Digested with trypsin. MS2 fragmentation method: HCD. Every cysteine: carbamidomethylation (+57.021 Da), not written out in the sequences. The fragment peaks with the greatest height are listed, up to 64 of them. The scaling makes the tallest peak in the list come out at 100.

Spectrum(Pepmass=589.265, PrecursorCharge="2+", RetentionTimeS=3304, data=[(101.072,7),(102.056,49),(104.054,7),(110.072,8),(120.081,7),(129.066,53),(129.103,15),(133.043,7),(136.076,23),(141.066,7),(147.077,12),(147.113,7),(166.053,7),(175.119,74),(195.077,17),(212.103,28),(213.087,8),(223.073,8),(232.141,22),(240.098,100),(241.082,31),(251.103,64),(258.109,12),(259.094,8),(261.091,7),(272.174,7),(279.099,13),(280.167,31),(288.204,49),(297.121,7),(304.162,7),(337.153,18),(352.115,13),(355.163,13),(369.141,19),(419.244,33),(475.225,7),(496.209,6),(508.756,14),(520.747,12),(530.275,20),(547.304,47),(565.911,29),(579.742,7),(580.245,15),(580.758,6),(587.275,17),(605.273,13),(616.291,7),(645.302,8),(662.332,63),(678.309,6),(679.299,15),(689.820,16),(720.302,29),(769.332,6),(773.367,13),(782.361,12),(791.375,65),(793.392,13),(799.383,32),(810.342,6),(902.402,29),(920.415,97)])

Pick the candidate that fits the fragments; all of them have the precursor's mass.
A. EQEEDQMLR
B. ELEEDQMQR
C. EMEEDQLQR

EQEEDQMLR, choice A.

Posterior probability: 0.99
Fragment ions: 175.119 (y1) | 288.204 (y2) | 419.244 (y3) | 547.304 (y4) | 662.332 (y5) | 791.375 (y6) | 920.415 (y7) | 258.109 (b2) | 530.275 (y4-NH3) | 645.302 (y5-NH3) | 773.367 (y6-H2O) | 902.402 (y7-H2O) | 240.098 (b2-H2O) | 241.082 (b2-NH3) | 369.141 (b3-H2O) | 102.056 (a1) | 259.094 (internal EE) | 101.072 (Q immonium) | 104.054 (M immonium)